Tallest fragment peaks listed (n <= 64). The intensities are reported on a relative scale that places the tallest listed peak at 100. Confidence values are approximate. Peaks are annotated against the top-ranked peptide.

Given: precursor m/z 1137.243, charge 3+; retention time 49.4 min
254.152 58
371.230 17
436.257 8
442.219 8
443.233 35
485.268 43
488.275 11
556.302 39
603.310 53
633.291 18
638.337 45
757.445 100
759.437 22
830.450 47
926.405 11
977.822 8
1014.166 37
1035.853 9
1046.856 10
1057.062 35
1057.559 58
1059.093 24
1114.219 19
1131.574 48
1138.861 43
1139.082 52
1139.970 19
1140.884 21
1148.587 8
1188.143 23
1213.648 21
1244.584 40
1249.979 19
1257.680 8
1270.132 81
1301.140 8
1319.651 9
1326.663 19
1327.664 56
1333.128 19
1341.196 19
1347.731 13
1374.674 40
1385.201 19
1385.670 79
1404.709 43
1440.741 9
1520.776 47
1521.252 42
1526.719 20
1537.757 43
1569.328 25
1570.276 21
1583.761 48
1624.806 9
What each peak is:
488.275  y4
603.310  y5
638.337  y12(2+)
830.450  y15(2+)
1057.559  y20(2+)
1139.082  y21(2+)
1270.132  y23(2+)
1046.856  y28(3+)
371.230  b4
1537.757  b14
1374.674  y25-18(2+)
254.152  b3-18
1131.574  precursor-17(3+)
Call: ATVVC[+57.0215]LINDFYPGSVNVVWKADGSTIN[+0.9840]QNVK
Est. probability: 0.35
Runners-up: ATVVC[+57.0215]LINDFYPGSVNVVWKADGSTINQN[+0.9840]VK [0.25]; ATVVC[+57.0215]LINDFYPGSVNVVWKADGSTINQ[+0.9840]NVK [0.10]
Too few site-determining ions to place the modification firmly.

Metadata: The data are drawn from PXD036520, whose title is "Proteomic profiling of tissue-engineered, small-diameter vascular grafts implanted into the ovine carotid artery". The sample under study is from Ovis aries. Protease for the digest: trypsin. Mass spectrometer used: timsTOF Pro.